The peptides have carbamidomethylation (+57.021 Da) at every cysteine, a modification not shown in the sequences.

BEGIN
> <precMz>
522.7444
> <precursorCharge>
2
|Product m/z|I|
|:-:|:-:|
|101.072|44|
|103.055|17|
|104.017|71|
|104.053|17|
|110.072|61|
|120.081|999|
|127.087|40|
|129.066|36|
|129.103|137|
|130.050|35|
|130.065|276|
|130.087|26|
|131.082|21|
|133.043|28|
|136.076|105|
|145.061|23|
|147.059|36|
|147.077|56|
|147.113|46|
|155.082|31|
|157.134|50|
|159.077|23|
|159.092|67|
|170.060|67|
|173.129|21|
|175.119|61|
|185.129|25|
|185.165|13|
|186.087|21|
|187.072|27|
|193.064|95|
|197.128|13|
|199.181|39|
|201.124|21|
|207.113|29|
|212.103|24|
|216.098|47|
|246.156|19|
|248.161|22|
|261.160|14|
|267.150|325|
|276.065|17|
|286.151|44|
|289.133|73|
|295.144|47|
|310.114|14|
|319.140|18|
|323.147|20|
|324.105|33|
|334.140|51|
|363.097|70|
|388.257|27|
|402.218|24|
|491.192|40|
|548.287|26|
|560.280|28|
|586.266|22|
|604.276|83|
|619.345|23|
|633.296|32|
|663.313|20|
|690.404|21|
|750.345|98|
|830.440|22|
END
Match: FFSDCKIQ
Confidence in the match: 0.75
Also possible: none in contention
Neutral mass: 1043.474 Da
Peaks accounted for: Imm-F 120.081 | a2 267.150 | y6 750.345 | int. CK 289.133 | int. SDC 363.097 | y1 147.077 | b2 295.144 | Imm-Q 101.072 | int. SDCK 491.192 | y1-H2O 129.066 | y1-NH3 130.050 | Imm-C(cam) 133.043 | y3 388.257 | y4 548.287 | int. CKI 402.218 | y5 663.313 | int. DC 276.065

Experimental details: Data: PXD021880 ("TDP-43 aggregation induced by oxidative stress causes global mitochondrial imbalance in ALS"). Taxon: Mus musculus. Enzymatic digestion was performed using trypsin. Tandem mass spectra were obtained on Q Exactive HF. Where isotope peaks gave a fragment's charge, it was converted to its singly charged m/z.